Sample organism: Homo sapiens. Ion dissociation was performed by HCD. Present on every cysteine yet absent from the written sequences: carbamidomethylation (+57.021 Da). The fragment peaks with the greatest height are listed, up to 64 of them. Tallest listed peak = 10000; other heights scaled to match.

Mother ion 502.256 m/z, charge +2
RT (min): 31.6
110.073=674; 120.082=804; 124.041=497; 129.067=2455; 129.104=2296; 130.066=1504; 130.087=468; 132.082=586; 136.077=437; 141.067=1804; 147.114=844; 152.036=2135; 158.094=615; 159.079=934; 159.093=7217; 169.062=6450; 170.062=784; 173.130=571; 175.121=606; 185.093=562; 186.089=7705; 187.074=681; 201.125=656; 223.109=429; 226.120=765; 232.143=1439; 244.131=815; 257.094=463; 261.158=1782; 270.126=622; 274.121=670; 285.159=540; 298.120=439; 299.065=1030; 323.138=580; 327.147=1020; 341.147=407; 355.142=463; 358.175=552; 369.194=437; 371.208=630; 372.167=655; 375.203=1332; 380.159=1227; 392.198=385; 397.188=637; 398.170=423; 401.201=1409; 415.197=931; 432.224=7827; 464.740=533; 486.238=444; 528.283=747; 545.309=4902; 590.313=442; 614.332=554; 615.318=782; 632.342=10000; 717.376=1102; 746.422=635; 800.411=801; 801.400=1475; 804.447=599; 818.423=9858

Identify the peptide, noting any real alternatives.
1. GQWSLGNNK (confident, 99%)

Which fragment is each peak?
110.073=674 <?>; 120.082=804 <?>; 124.041=497 <?>; 129.067=2455 <?>; 129.104=2296 <y1-H2O>; 130.066=1504 <?>; 130.087=468 <y1-NH3>; 132.082=586 <?>; 136.077=437 <?>; 141.067=1804 <?>; 147.114=844 <y1>; 152.036=2135 <?>; 158.094=615 <a2>; 159.079=934 <?>; 159.093=7217 <imm. W>; 169.062=6450 <b2-NH3>; 170.062=784 <?>; 173.130=571 <int SL-CO>; 175.121=606 <?>; 185.093=562 <?>; 186.089=7705 <b2>; 187.074=681 <?>; 201.125=656 <int SL>; 223.109=429 <?>; 226.120=765 <?>; 232.143=1439 <?>; 244.131=815 <y2-NH3>; 257.094=463 <?>; 261.158=1782 <y2>; 270.126=622 <?>; 274.121=670 <int WS>; 285.159=540 <int LGN>; 298.120=439 <?>; 299.065=1030 <?>; 323.138=580 <?>; 327.147=1020 <?>; 341.147=407 <?>; 355.142=463 <b3-NH3>; 358.175=552 <y3-NH3>; 369.194=437 <?>; 371.208=630 <?>; 372.167=655 <b3>; 375.203=1332 <y3>; 380.159=1227 <?>; 392.198=385 <?>; 397.188=637 <?>; 398.170=423 <?>; 401.201=1409 <y7-NH3++>; 415.197=931 <y4-NH3>; 432.224=7827 <y4>; 464.740=533 <y8-H2O++>; 486.238=444 <?>; 528.283=747 <y5-NH3>; 545.309=4902 <y5>; 590.313=442 <?>; 614.332=554 <y6-H2O>; 615.318=782 <y6-NH3>; 632.342=10000 <y6>; 717.376=1102 <?>; 746.422=635 <?>; 800.411=801 <y7-H2O>; 801.400=1475 <y7-NH3>; 804.447=599 <?>; 818.423=9858 <y7>

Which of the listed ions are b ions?
b2 and b3.